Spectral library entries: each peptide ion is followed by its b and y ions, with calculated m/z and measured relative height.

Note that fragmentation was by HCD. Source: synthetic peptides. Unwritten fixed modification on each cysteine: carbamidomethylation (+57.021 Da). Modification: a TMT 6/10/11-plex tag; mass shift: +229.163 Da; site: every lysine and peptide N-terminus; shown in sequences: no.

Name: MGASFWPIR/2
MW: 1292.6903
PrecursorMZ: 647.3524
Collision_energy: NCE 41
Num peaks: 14
175.119 100 y1
288.203 4 y2
361.211 24 b1
385.256 35 y3
418.232 17 b2
489.269 34 b3
571.335 16 y4
576.301 99 b4
718.404 6 y5
723.370 98 b5
805.436 10 y6
876.473 6 y7
909.449 30 b6
933.494 33 y8

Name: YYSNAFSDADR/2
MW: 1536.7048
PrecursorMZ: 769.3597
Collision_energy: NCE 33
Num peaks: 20
175.119 99 y1
290.146 5 y2
361.183 100 y3
393.234 46 b1
476.210 5 y4
556.297 22 b2
563.242 6 y5
643.329 12 b3
710.310 6 y6
757.372 26 b4
781.348 7 y7
828.409 39 b5
895.390 6 y8
975.477 16 b6
982.422 18 y9
1062.509 7 b7
1145.486 27 y10
1177.536 37 b8
1248.573 3 b9
1363.600 24 b10

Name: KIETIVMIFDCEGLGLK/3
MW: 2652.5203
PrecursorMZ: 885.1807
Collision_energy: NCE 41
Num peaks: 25
350.760 2 b2++
376.276 28 y1
415.281 16 b3++
465.805 52 b4++
489.360 9 y2
522.347 78 b5++
546.381 44 y3
571.881 100 b6++
587.428 6 b1
637.401 47 b7++
659.465 7 y4
693.943 9 b8++
700.512 5 b2
716.487 27 y5
824.991 4 b10++
829.555 10 b3
845.529 8 y6
930.602 18 b4
1005.560 14 y7
1043.687 19 b5
1120.587 12 y8
1142.755 24 b6
1267.655 12 y9
1273.795 16 b7
1380.740 4 y10

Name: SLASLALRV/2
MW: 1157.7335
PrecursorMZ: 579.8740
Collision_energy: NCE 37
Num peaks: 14
118.086 5 y1
274.187 7 y2
317.202 43 b1
430.286 23 b2
458.309 9 y4
501.323 29 b3
521.335 57 b8++
588.355 63 b4
658.425 18 y6
701.440 58 b5
729.462 24 y7
772.477 100 b6
842.546 22 y8
885.561 22 b7

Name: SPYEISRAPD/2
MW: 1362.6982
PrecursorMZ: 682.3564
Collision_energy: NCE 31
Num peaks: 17
231.098 51 y2
302.135 12 y3
317.202 100 b1
458.236 4 y4
524.259 9 y9++
531.793 89 b7++
545.268 7 y5
567.311 43 b8++
577.318 6 b3
615.838 25 b9++
658.352 31 y6
706.361 45 b4
787.394 5 y7
819.445 18 b5
906.477 7 b6
950.458 4 y8
1047.510 76 y9

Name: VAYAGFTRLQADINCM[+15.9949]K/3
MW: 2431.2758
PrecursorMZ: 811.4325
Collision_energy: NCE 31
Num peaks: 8
329.239 38 b1
376.276 25 y1
400.276 12 b2
761.914 100 b12++
797.385 12 y4
838.466 12 b6
910.469 25 y5
1052.530 38 y16++

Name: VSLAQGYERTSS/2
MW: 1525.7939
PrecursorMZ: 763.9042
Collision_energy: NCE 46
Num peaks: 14
193.082 9 y2
329.239 62 b1
416.271 100 b2
450.231 18 y4
529.355 87 b3
600.392 63 b4
728.450 41 b5
742.337 8 y6
785.472 56 b6
799.358 11 y7
948.535 15 b7
1077.578 13 b8
1111.538 17 y10
1198.570 22 y11

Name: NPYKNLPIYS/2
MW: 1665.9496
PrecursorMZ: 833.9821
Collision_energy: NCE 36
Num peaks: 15
269.113 10 y2
344.213 53 b1
441.266 3 b2
479.250 7 y4
538.319 75 b5++
594.861 100 b6++
604.329 4 b3
643.387 16 b7++
699.929 27 b8++
781.461 5 b9++
961.587 2 b4
1063.635 2 y7
1075.630 9 b5
1188.714 4 b6
1323.751 5 y9

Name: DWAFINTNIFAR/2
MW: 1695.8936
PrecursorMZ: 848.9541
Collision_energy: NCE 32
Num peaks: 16
175.119 43 y1
345.197 100 b1
531.276 43 b2
602.314 57 b3
721.399 14 y6
749.382 57 b4
835.442 43 y7
862.466 43 b5
948.526 43 y8
976.509 14 b6
1095.595 43 y9
1166.632 57 y10
1191.600 29 b8
1304.684 14 b9
1352.711 71 y11
1522.789 14 b11

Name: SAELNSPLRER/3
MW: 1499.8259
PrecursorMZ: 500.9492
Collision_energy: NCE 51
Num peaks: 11
175.119 46 y1
304.162 14 y2
317.202 40 b1
335.703 3 y5++
379.219 2 y6++
388.239 62 b2
492.783 1 y8++
517.282 100 b3
630.366 13 b4
670.399 2 y5
744.409 5 b5

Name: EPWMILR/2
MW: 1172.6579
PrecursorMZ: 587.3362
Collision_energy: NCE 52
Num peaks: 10
175.119 85 y1
288.203 12 y2
359.213 100 b1
401.287 5 y3
456.266 45 b2
532.328 7 y4
642.345 43 b3
718.407 6 y5
773.385 10 b4
815.460 12 y6

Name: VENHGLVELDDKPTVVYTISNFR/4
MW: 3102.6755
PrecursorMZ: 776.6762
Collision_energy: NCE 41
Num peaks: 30
175.119 8 y1
322.187 3 y2
329.239 6 b1
355.195 54 b4++
383.706 100 b5++
436.230 2 y3
440.248 21 b6++
458.281 18 b2
489.782 6 b7++
523.262 8 y4
554.303 6 b8++
572.324 60 b3
603.337 1 b12+++
636.346 5 y5
709.383 5 b4
737.394 8 y6
766.405 6 b5
827.480 15 y12++
879.489 3 b6
884.993 3 y13++
900.457 9 y7
942.507 2 y14++
978.557 1 b7
999.049 2 y15++
999.526 8 y8
1063.570 3 y16++
1098.594 2 y9
1113.104 1 y17++
1199.642 2 y10
1296.695 9 y11

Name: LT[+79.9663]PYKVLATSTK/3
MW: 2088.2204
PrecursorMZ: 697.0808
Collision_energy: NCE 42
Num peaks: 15
343.254 80 b1
376.276 100 y1
477.323 33 y2
524.268 12 b2
564.355 45 y3
571.325 6 b5++
620.859 8 b6++
653.429 20 y8++
665.403 57 y4
677.401 7 b7++
734.961 10 y9++
736.440 61 y5
783.487 84 y10++
849.524 49 y6
948.593 18 y7

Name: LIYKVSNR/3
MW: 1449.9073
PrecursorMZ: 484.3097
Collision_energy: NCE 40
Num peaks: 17
175.119 92 y1
289.162 10 y2
343.254 72 b1
376.194 19 y3
416.764 11 y5++
456.338 61 b2
475.262 22 y4
488.833 100 b4++
498.295 24 y6++
538.368 23 b5++
554.837 40 y7++
581.884 16 b6++
619.402 25 b3
638.905 31 b7++
832.520 7 y5
995.584 15 y6
1108.668 10 y7